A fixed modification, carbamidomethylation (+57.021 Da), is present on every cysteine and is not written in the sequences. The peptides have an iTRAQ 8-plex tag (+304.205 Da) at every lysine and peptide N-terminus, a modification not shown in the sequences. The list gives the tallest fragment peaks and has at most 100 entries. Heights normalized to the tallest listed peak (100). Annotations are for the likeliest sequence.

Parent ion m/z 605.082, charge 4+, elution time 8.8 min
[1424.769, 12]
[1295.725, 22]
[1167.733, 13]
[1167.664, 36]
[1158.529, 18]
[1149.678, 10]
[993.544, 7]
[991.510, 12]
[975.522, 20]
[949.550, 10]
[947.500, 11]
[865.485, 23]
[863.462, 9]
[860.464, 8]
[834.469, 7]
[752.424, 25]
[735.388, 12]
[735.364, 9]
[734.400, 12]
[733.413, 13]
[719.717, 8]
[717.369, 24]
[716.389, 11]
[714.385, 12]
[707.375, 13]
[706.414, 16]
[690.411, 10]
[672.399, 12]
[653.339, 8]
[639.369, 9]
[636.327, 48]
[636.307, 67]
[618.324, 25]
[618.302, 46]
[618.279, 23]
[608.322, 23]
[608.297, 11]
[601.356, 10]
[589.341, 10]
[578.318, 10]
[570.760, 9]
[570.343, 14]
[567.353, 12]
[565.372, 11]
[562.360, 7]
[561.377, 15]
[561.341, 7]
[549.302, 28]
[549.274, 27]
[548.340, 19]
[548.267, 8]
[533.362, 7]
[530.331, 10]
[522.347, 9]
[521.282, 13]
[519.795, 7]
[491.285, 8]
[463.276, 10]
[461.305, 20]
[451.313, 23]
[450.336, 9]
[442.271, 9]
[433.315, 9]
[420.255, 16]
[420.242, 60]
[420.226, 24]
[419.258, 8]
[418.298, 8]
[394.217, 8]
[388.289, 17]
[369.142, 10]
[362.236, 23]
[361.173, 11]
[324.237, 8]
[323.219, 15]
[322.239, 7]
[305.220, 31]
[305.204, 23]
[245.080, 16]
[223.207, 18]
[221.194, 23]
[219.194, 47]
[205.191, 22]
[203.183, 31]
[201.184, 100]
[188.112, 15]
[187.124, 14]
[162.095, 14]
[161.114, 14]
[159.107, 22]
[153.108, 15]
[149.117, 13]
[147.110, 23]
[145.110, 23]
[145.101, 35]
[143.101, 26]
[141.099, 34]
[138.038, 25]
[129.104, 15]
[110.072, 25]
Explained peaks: b3 636.307, b1 420.242, b3-H2O 618.302, b5 1167.664, b2 549.274, b4-H2O 717.369, a3 608.322, y5 865.485, b6 1295.725, y6-H2O 975.522, a2 521.282, b4 735.388, b7 1424.769, b5-H2O 1149.678, b6-H2O++ 639.369, b11+++ 719.717, y6 993.544
Rank 1: DESVKQEQGKDEL, probability 0.99
Elemental formula: C82[13C]21H173N26[15N]3O36
Monoisotopic mass: 2416.3214 Da
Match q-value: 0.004
From protein: Protein disulfide-isomerase (Ahy_A07g033739, A0A445C9Y8)
Position in protein: 497-509
Organism: Arachis hypogaea
Precursor neutral mass: 2416.299 Da

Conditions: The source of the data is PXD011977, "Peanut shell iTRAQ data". The sample comes from Arachis hypogaea. Recorded for this sample: run type: fraction series; material: shell; extract: high-pH reversed-phase peptide fraction; itraq channels: mixed treatment conditions. Digestion: trypsin. Instrument | TripleTOF 5600.